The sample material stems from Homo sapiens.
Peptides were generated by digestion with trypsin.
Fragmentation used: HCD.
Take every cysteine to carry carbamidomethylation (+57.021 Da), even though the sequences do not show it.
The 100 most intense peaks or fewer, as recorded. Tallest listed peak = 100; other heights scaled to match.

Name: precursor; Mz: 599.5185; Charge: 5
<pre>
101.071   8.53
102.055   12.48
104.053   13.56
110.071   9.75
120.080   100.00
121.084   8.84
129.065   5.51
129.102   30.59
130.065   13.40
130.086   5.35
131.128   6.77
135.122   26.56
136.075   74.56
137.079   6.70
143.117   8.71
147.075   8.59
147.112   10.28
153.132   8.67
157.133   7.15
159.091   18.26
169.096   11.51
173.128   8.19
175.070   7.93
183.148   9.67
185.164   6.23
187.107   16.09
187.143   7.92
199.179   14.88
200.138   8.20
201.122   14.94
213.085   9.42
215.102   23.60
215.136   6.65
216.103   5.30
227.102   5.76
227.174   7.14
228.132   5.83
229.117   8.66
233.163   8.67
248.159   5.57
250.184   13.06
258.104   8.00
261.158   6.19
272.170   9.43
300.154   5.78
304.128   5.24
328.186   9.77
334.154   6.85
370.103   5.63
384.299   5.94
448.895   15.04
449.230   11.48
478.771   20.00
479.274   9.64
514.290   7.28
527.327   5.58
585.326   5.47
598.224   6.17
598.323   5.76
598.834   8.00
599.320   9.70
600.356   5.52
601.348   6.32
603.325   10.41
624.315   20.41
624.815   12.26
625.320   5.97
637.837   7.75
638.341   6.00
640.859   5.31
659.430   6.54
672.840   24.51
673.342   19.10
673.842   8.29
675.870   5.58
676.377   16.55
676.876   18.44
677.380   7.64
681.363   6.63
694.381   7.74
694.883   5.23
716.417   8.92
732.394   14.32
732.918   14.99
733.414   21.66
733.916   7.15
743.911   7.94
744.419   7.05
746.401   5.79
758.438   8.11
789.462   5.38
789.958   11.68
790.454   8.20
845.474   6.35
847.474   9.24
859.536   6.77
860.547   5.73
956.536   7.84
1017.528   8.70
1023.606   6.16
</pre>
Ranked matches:
1. RLGSLVDEFKELVYPPDYNPEGKVTK, probability 90%
Modifications: none | Elemental formula: C137H213N33O42 | Theoretical neutral mass: 2992.5546 Da | Backbone bonds with an ion: 10 of 25 | Source protein: X-ray repair cross-complementing protein 6 (XRCC6, P12956) | Residues: 517-542 | Protein's organism: Homo sapiens | Residues whose order the peaks leave open: R1-L5, V6-F9, K10-E11, P16-N19, P20-V24
Peak identities:
| m/z | ion |
|---|---|
| 120.080 | Imm-F |
| 136.075 | Imm-Y |
| 129.102 | y1-H2O |
| 672.840 | y12++ |
| 624.315 | y11++ |
| 673.342 | y12++ M+1 |
| 448.895 | y12+++ |
| 102.055 | Imm-E |
| 624.815 | y11++ M+1 |
| 449.230 | y12+++ M+1 |
| 147.112 | y1 |
| 328.186 | int. LVD |
| 121.084 | Imm-F M+1 |
| 1017.528 | b9 |
| 673.842 | y12++ M+2 |
| 758.438 | y7 |
| 743.911 | b13++ |
| 637.837 | b11++ |
| 694.381 | b12++ |
| 137.079 | Imm-Y M+1 |
| 638.341 | b11++ M+1 |
| 625.320 | y11++ M+2 |
| 527.327 | b5 |
| 248.159 | y2 |
| 130.086 | y1-NH3 |
| 694.883 | b12++ M+1 |